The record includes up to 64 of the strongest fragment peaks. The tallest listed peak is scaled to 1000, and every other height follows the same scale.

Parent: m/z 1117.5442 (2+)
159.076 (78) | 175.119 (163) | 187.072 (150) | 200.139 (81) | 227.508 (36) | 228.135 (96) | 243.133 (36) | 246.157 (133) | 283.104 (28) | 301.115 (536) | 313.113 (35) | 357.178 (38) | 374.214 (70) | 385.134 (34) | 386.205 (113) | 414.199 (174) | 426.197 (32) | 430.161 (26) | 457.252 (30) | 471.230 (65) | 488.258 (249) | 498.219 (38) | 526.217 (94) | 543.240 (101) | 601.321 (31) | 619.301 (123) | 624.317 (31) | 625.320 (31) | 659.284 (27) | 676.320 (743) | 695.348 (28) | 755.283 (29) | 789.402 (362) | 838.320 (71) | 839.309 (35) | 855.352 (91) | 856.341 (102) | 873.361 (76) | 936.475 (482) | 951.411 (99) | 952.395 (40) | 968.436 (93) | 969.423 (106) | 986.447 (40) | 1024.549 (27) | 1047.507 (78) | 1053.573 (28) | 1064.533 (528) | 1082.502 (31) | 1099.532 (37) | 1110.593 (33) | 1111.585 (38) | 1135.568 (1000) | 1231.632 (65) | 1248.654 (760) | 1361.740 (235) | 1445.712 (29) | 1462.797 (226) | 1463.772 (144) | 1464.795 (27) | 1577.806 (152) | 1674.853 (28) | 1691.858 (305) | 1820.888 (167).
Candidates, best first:
- DANLENDTLLAQFLGMNQAR [99%]
Modified residues: none
Chemical formula: C94H152N28O33S
Explained intensity: 89%
Protein match: Penicillin acylase family protein (MXAN_2906, Q1D8A6)
Protein positions: 372-391
Assigned peaks:
1135.568	y(10)
1248.654	y(11)
676.320	y(6)
301.115	b(3)
1064.533	y(9)
936.475	y(8)
789.402	y(7)
1691.858	y(15)
488.258	y(4)
1361.740	y(12)
1462.797	y(13)
414.199	b(4)
1820.888	y(16)
175.119	y(1)
1577.806	y(14)
187.072	b(2)
246.157	y(2)
619.301	y(5)
386.205	a(4)
969.423	b(9)-NH3
856.341	b(8)-NH3
543.240	b(5)
228.135	internal-NL
526.217	b(5)-NH3
968.436	b(9)-H2O
855.352	b(8)-H2O
200.139	internal-NL-CO
159.076	a(2)
1047.507	y(9)-NH3
873.361	b(8)
374.214	y(3)
471.230	y(4)-NH3
1231.632	y(11)-NH3
986.447	b(9)
357.178	internal-NLE
1099.532	b(10)
243.133	internal-LE
1082.502	b(10)-NH3
755.283	b(7)-NH3
283.104	b(3)-H2O

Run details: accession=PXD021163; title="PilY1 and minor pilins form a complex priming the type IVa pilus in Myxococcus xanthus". The sample was sourced from Myxococcus xanthus DK 1622. The sample: strain: DK1622 derivative. The enzyme used for digestion was trypsin. The instrument used was Q Exactive.